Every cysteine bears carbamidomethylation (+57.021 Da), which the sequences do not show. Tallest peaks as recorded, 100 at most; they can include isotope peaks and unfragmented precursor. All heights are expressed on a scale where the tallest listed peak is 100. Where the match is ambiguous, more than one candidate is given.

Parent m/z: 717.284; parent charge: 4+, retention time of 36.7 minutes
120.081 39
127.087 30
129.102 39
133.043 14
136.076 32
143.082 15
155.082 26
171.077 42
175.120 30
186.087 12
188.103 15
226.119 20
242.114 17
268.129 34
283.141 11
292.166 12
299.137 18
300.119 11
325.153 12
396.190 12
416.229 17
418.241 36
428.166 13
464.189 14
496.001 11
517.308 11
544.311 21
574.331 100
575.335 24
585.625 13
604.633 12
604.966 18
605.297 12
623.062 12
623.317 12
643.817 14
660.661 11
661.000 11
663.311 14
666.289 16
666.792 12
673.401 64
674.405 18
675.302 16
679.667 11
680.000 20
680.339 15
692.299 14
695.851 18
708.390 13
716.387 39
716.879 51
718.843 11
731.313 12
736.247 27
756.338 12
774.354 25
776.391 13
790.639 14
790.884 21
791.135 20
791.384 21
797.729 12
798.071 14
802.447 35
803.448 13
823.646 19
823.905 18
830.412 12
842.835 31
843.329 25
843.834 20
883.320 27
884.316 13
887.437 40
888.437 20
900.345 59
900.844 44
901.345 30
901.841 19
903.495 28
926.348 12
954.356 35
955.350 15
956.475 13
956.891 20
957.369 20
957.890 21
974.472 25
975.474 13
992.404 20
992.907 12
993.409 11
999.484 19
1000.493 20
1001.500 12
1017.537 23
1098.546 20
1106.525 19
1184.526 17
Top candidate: CRCDSGFALDSEERN[Deamidated]CTDIDECR
Reliability: tentative
Measured neutral mass: 2865.107 Da
Peak assignments:
- 175.12: y1
- 464.19: y3
- 692.30: y5
- 842.84: y13++
- 900.35: y14++
- 956.89: y15++
- 992.40: y16++
- 736.25: b6
- 883.32: b7
- 954.36: b8
- 133.04: a1
- 120.08: immonium F
- 884.32: b7 isotope
- 900.84: y14++ isotope
- 901.35: y14++ 2nd isotope
- 901.84: y14++ 3rd isotope
- 992.91: y16++ isotope
- 993.41: y16++ 2nd isotope

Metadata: Derived from Mus musculus. Peptides were generated by digestion with trypsin. The spectra were recorded on LTQ Orbitrap Velos.